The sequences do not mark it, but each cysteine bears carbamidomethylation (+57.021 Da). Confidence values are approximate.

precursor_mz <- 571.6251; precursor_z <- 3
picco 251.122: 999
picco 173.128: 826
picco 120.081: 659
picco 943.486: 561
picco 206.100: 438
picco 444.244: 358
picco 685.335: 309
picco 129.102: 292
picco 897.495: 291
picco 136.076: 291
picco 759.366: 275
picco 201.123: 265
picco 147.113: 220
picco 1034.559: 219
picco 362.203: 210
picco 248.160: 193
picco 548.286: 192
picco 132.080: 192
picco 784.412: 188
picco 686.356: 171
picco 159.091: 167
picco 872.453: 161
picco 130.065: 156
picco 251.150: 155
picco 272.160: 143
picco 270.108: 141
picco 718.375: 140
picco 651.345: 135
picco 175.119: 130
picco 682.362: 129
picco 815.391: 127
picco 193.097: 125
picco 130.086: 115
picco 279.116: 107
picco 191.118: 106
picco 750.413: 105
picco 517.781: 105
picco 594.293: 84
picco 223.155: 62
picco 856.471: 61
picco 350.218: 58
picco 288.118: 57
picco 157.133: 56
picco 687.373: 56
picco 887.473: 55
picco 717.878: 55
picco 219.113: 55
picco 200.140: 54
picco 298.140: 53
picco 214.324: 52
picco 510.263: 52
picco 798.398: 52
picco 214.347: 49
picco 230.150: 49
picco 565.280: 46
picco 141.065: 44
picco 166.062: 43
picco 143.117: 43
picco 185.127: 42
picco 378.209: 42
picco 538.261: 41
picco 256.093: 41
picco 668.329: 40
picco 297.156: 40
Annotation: 147.113 is y1; 248.160 is y2; 362.203 is y3; 548.286 is y4; 685.335 is y5; 784.412 is y6; 897.495 is y7; 1034.559 is y8; 517.781 is y8(2+); 682.362 is y11(2+); 717.878 is y12(2+); 279.116 is b2; 129.102 is y1-H2O; 130.086 is y1-NH3; 230.150 is y2-H2O; 251.122 is a2; 270.108 is internal-ASE-H2O; 288.118 is internal-ASE; 350.218 is internal-HLV; 120.081 is imm. F; 159.091 is imm. W
Candidates, best first: {"MFASELHLVHWNTK": "99%"}
PTMs: none
Elemental formula: C79H117N21O20S
Monoisotopic mass: 1711.8504 Da
Precursor mass error: +1.8 ppm
Explained intensity: 44%
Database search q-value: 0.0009
Neutral mass: 1711.853 Da
Residues whose order the peaks leave open: M1-F2, S4-L6

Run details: organism=Dreissena polymorpha. The peptides result from digestion with trypsin. The instrument in this experiment was Q Exactive HF.